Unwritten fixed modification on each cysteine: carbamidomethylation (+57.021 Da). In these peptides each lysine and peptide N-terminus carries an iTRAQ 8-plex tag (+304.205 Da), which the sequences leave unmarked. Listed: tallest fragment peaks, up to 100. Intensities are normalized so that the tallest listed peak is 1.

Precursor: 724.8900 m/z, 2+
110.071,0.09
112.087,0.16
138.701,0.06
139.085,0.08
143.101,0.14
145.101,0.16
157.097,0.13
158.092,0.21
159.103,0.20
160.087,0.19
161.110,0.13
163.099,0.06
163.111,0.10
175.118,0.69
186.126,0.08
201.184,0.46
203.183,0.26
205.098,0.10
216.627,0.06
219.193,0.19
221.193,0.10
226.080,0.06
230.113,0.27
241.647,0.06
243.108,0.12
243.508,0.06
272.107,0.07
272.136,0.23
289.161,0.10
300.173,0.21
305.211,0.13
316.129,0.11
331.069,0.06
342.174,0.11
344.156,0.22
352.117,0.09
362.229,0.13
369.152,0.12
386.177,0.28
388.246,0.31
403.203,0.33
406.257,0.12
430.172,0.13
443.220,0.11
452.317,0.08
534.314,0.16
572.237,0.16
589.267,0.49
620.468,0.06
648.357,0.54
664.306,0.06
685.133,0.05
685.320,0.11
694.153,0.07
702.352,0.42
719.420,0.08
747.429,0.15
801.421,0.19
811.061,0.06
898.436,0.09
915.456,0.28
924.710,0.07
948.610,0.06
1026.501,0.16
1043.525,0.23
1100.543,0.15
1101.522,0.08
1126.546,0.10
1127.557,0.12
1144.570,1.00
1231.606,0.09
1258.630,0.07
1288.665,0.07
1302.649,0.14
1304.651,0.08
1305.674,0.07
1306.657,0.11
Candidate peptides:
- TQNVLGENNR	99%
Modified residues: only the fixed ones; Formula: C52[13C]7H101N20[15N]O21; Calculated monoisotopic mass: 1447.7686 Da; Share of listed intensity explained: 42%; Bond coverage: 8 of 9; Observed mass: 1447.765 Da; Order not fixed by the main ion series: G6-E7
Assignments:
  112.087 immonium R-NH3
  158.092 y1-NH3
  175.118 y1
  272.136 y2-NH3
  289.161 y2
  305.211 intact tag
  342.174 int(QNV)
  386.177 y3-NH3
  403.203 y3
  406.257 b1
  534.314 b2
  572.237 y5-NH3
  589.267 y5
  648.357 b3
  685.320 y6-NH3
  702.352 y6
  747.429 b4
  801.421 y7
  898.436 y8-NH3
  915.456 y8
  1026.501 y9-NH3
  1043.525 y9

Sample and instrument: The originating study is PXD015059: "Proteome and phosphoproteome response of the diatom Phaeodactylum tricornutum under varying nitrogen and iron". Organism of origin: Phaeodactylum tricornutum. Experimental condition: material: cells; fraction: fraction 2. Instrument used: LTQ Orbitrap Velos.